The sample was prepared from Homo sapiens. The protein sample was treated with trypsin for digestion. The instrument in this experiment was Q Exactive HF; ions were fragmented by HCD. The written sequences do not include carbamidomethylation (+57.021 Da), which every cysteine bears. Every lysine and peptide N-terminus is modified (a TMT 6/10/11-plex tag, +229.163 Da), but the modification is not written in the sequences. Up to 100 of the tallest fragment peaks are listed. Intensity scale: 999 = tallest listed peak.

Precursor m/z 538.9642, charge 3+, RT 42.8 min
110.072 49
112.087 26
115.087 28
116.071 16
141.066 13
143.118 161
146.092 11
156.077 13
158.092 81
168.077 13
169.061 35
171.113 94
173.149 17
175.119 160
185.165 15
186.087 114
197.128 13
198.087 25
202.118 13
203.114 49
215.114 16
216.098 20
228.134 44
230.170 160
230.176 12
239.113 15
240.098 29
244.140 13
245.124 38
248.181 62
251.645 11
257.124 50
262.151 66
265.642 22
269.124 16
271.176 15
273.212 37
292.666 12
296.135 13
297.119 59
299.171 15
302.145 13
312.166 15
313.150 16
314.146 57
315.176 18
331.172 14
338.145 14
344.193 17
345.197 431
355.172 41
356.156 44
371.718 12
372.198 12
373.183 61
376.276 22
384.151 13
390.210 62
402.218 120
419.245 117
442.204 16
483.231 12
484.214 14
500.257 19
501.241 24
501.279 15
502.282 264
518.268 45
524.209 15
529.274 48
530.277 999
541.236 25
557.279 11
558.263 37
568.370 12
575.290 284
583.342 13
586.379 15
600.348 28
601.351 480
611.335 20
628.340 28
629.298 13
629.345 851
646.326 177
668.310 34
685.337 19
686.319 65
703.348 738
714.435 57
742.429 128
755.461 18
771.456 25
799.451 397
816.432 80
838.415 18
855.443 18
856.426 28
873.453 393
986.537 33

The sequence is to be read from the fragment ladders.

The precursor appears at m/z 538.9642 with charge 3+; its neutral mass is 1613.871 Da.

y ions read from the C-terminal end; the starting point is water plus a proton (19.018):
y1 175.119: +156.101 = R
y2 262.151: +87.032 = S
y3 390.210: +128.059 = Q
y4 518.268: +128.058 = Q
y5 575.290: +57.022 = G
y6 646.326: +71.036 = A
y7 703.348: +57.022 = G
y8 816.432: +113.084 = L/I
y9 873.453: +57.021 = G
y10 986.537: +113.084 = L/I
Subtracting the last y ion from MH+: 628.34 = a gap of unknown composition

With a proton (1.007) as the starting point, the b ladder from the N-terminus reads:
b1 345.197: +344.190 = maybe D, after taking off the terminal +229.16
b2 402.218: +57.021 = G
b3 530.277: +128.059 = Q
b4 629.345: +99.068 = V
b5 742.429: +113.084 = L/I
b6 799.451: +57.022 = G

Reading, N- to C-terminus: [344.190]GQVLGLGAGQQSR (unresolved stretches are given as masses). L is written for L/I.

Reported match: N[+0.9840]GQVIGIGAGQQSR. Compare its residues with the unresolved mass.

- [+229.1629]-N[+0.9840]: calculated 344.190, observed 344.190
The whole peptide comes to 1613.869 Da, against 1613.871 measured.

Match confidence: 99%
Peak annotations:
112.087,immonium R-NH3
143.118,int. IG-CO
158.092,y1-NH3
171.113,int. IG
175.119,y1
186.087,int. GQ
198.087,int. QS-H2O
216.098,int. QS
228.134,int. QV
230.170,whole tag
244.140,y2-H2O
245.124,y2-NH3
257.124,int. QQ
262.151,y2
299.171,int. GIGA
314.146,int. GQQ
345.197,b1
372.198,y3-H2O
373.183,y3-NH3
390.210,y3
402.218,b2
500.257,y4-H2O
501.241,y4-NH3
502.282,a3
518.268,y4
530.277,b3
557.279,y5-H2O
558.263,y5-NH3
575.290,y5
601.351,a4
611.335,b4-H2O
629.298,y6-NH3
629.345,b4
646.326,y6
685.337,y7-H2O
686.319,y7-NH3
703.348,y7
714.435,a5
742.429,b5
771.456,a6
799.451,b6
816.432,y8
855.443,y9-H2O
856.426,y9-NH3
873.453,y9
986.537,y10